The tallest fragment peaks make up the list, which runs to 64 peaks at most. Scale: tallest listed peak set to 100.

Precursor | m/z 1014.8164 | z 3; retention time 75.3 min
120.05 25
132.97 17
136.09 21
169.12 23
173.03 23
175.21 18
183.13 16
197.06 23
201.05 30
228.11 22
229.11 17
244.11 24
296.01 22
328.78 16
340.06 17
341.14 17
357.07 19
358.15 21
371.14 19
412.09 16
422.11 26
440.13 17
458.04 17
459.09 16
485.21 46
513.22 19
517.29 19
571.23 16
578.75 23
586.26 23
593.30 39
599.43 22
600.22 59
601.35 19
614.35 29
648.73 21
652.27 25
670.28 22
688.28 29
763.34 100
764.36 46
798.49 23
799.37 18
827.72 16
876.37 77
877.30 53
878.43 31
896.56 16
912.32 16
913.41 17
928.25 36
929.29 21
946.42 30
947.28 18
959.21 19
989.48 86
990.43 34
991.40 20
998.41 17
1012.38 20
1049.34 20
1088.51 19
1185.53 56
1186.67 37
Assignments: 175.21 y1 +R, 485.21 y3 +YF, 600.22 y4 +D, 763.34 y5 +Y, 876.37 y6 +L, 989.48 y7 +L, 1088.51 y8 +V, 1185.53 y9 +P, 593.30 y9^2, 201.05 b2 +EA, 371.14 b4 +LG, 946.42 b10, 614.35 b13^2 +PLA, 183.13 b2-18, 440.13 b5-18, 571.23 b6-18, 928.25 b10-18, 173.03 a2, 120.05 immonium F, 136.09 immonium Y, 601.35 y4 13C, 764.36 y5 13C, 877.30 y6 13C, 947.28 b10 13C, 990.43 y7 13C, 1186.67 y9 13C
Potential peptides:
- EALGSMGNDAPLAC(cam)LNENPVLLYDYFR | very likely, 90%
Modifications: carbamidomethylation on C14
Molecular formula: C134H204N34O43S2
Bond coverage: 12 of 26
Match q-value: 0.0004
Organism: Saccharomyces cerevisiae

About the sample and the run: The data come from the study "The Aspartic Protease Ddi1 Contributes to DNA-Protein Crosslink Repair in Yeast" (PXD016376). The biological material was derived from Saccharomyces cerevisiae. The proteins were cleaved with trypsin. The mass spectrometer used was Orbitrap Fusion, with HCD as the fragmentation method. Fragment m/z values are accurate only to about 0.5.